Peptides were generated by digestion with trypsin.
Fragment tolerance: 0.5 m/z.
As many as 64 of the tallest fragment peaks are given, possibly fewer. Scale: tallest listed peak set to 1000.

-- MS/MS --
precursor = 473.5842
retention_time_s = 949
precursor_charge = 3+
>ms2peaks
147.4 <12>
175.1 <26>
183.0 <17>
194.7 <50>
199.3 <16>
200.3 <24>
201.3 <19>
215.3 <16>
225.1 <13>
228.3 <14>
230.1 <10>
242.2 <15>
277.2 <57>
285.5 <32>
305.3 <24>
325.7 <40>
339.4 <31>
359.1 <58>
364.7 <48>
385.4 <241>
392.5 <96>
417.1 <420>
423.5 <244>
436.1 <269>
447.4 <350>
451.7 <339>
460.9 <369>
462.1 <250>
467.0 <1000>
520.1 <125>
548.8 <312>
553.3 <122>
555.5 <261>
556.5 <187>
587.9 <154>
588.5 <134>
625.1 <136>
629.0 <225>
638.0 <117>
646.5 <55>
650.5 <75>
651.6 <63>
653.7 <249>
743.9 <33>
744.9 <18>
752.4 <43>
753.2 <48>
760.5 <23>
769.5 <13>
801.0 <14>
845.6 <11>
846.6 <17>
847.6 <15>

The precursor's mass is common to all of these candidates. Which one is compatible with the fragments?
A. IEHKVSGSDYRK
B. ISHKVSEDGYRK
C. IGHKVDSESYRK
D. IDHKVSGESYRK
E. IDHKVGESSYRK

C

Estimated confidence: 0.99
Peaks accounted for:
* 277.2 = y4++
* 325.7 = b6++
* 385.4 = y6++
* 417.1 = y10+++
* 436.1 = y11+++ or b4
* 553.3 = y4
* 625.1 = y10++
* 650.5 = b6
* 653.7 = y11++
* 752.4 = y6-NH3